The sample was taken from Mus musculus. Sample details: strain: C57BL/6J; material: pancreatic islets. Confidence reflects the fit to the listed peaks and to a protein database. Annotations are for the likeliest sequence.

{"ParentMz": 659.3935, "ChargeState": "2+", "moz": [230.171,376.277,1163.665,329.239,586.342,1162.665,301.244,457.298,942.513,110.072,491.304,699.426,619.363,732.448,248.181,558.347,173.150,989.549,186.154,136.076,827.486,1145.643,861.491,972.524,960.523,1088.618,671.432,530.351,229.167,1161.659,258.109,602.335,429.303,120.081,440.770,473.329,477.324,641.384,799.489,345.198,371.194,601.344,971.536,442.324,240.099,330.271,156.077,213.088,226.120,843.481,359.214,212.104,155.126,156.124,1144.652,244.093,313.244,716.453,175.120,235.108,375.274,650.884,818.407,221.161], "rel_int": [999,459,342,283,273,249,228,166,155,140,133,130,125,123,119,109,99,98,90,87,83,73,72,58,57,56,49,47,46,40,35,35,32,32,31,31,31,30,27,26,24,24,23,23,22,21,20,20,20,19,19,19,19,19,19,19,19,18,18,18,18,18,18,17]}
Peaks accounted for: 376.277 (y1 +K[TMT6plex]), 619.363 (y4 +N[Deamidated]GA), 732.448 (y5 +L), 861.491 (y6 +E), 989.549 (y7 +Q), 329.239 (b1 +[TMT6plex]-V), 457.298 (b2 +Q), 586.342 (b3 +E), 699.426 (b4 +L), 942.513 (b7 +N[Deamidated]GA), 601.344 (y4-H2O), 602.335 (y4-NH3), 843.481 (y6-H2O), 971.536 (y7-H2O), 972.524 (y7-NH3), 301.244 (a1), 429.303 (a2), 558.347 (a3), 671.432 (a4), 650.884 (p-NH3++), 240.099 (int(QE-H2O)), 244.093 (int(N[Deamidated]GA)), 258.109 (int(QE)), 371.194 (int(QEL)), 230.171 (intact tag)
Peptide: [TMT6plex]-VQELN[Deamidated]GAK[TMT6plex]
Confidence: 0.99
Mods: a TMT 6/10/11-plex tag on the N-terminus, deamidation on N5 and a TMT 6/10/11-plex tag on K8
Chemical formula: C52[13C]8H102N12[15N]2O18
Calculated monoisotopic mass: 1316.7706 Da
Precursor mass error: +1.4 ppm
Bond coverage: 5 of 7
Source protein: Armadillo repeat-containing X-linked protein 2 (Armcx2, Q6A058)
Position in protein: 115-122
Species: Mus musculus
Precursor neutral mass: 1316.772 Da